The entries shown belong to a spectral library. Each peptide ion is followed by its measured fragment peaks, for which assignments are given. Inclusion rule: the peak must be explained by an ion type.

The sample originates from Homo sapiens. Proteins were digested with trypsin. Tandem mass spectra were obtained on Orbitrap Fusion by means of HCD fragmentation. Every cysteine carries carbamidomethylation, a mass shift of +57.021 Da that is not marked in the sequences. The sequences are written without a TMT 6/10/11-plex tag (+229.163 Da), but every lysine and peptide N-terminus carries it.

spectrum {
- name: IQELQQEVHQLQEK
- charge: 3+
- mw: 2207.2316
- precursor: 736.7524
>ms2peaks
110.071; 52 = H immonium
230.170; 61 = cleaved tag
376.275; 100 = y1
505.321; 20 = y2
506.293; 18 = y6^2+
600.356; 18 = b3
633.374; 30 = y3
667.868; 25 = b9^2+
731.075; 32 = precursor-NH3^3+
731.897; 27 = b10^2+
746.462; 59 = y4
841.500; 26 = b5
874.520; 30 = y5
1011.577; 23 = y6
1098.597; 44 = b7
1197.668; 46 = b8
}
Estimated confidence: very strong, 99%

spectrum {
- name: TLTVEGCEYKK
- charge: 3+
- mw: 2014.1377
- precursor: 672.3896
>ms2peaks
230.170; 85 = cleaved tag
331.218; 24 = b1
376.276; 100 = y1
444.303; 17 = b2
448.803; 17 = y3^2+
545.351; 17 = b3
621.850; 39 = y6^2+
644.416; 23 = b4
666.385; 28 = precursor-H2O^3+
686.372; 17 = y7^2+
735.907; 18 = y8^2+
773.463; 22 = b5
786.429; 27 = y9^2+
842.972; 29 = y10^2+
}
Estimated confidence: very strong, 99%